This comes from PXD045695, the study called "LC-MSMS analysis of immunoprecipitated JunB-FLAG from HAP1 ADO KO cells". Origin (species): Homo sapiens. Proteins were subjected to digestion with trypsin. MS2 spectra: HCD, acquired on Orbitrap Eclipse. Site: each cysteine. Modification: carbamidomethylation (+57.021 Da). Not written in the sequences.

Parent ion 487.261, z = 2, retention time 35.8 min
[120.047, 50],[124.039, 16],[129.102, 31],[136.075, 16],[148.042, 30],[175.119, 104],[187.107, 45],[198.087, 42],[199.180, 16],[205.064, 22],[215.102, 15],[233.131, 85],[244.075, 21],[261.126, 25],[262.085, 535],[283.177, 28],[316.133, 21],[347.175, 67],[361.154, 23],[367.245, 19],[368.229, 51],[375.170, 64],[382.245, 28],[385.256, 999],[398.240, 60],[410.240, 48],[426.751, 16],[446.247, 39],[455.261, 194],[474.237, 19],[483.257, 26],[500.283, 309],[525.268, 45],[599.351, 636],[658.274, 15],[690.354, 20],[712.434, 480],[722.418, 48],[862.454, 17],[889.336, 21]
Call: GGM[+15.9949]IVDPLR
Certainty: 99%
Share of listed intensity explained: 89%; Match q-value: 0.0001; Neutral mass: 972.507 Da
Peak identities: 175.119 y1; 187.107 VD-CO internal; 198.087 b3-CH4SO; 205.064 GM[+15.9949] internal; 215.102 VD internal; 233.131 M[+15.9949]I-CO internal; 244.075 b3-H2O; 261.126 M[+15.9949]I internal; 262.085 b3; 347.175 a4; 367.245 y3-H2O; 368.229 y3-NH3; 375.170 b4; 385.256 y3; 410.240 b5-CH4SO; 455.261 precursor-CH4SO²⁺; 474.237 b5; 483.257 y4-NH3; 500.283 y4; 525.268 b6-CH4SO; 599.351 y5; 712.434 y6